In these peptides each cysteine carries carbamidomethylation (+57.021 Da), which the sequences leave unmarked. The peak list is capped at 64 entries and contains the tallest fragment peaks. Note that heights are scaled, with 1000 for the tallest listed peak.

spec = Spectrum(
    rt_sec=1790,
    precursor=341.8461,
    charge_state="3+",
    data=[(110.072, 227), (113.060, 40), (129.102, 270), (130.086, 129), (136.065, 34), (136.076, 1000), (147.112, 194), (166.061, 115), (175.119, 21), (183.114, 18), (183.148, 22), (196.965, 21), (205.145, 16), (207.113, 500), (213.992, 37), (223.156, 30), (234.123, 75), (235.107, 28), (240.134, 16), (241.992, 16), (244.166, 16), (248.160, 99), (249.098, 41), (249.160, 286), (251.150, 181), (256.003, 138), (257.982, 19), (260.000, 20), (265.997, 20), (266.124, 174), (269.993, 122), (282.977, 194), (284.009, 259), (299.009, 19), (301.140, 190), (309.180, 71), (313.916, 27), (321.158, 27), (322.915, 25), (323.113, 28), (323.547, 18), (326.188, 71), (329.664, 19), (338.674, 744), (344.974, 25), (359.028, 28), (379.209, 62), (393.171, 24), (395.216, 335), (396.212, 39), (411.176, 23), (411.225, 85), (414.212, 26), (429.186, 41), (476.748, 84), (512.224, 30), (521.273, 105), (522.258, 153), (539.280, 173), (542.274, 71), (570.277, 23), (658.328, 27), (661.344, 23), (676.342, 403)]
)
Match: AYIHQYTK (0.99)
Monoisotopic mass: 1022.5185 Da; Taxon: Homo sapiens; Order taken from the database: none
Annotated peaks:
147.112: y1
248.160: y2
411.225: y3
539.280: y4
676.342: y5
338.674: y5^2
395.216: y6^2
476.748: y7^2
235.107: b2
129.102: y1-18
130.086: y1-17
521.273: y4-18
522.258: y4-17
658.328: y5-18
234.123: b4-18^2
207.113: a2
223.156: internal IH-28
251.150: internal IH
266.124: internal HQ
379.209: internal IHQ
414.212: internal YIH
429.186: internal HQY
542.274: internal YIHQ
110.072: imm. H
136.076: imm. Y

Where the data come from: Sample species: Homo sapiens. Digestion of the proteins employed trypsin. Peptides were fragmented with HCD.